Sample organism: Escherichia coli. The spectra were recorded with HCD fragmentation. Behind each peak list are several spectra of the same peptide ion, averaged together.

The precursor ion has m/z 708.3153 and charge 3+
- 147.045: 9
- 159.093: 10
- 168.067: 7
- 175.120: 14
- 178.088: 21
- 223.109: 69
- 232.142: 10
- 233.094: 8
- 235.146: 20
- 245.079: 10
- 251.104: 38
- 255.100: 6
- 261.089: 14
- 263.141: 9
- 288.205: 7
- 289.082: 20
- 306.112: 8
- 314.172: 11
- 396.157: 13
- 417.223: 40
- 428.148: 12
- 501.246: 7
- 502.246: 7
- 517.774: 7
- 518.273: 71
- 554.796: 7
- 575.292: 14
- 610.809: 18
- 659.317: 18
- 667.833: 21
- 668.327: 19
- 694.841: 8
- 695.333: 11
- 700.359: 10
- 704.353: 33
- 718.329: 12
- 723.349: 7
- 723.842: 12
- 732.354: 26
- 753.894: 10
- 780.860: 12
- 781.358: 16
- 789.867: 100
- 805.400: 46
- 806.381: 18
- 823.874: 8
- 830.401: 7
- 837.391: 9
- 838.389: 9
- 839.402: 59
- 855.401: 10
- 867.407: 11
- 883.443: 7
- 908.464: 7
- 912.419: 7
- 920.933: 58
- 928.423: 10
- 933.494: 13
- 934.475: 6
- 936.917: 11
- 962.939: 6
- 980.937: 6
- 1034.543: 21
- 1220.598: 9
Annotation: 175.12 y1 +R | 232.14 y2 +G | 417.22 y4 +GQ | 518.27 y5 +T | 704.35 y6 +W | 805.40 y7 +T | 933.49 y8 +K | 1034.54 y9 +T | 517.77 y9++ | 1220.60 y11 +GE | 610.81 y11++ | 667.83 y12++ +N | 732.35 y13++ +E | 789.87 y14++ +D | 839.40 y15++ +V | 251.10 b2 +YS | 501.25 y5-NH3 | 659.32 y12-NH3++ | 723.35 y13-H2O++ | 723.84 y13-NH3++ | 780.86 y14-H2O++ | 781.36 y14-NH3++ | 830.40 y15-H2O++ | 928.42 y16-NH3++ | 233.09 b2-H2O | 428.15 b3-H2O | 223.11 a2 | 245.08 int(DE) | 159.09 W immonium | 668.33 y12++ isotope
Proposed peptides: {"YSY(+31.99)VDENGETKTWTGQGR": "very strong, 99%"}
Modified residues: dioxidation on Y3
Chemical formula: C90H131N25O35
Intensity explained: 65%
Species: Escherichia coli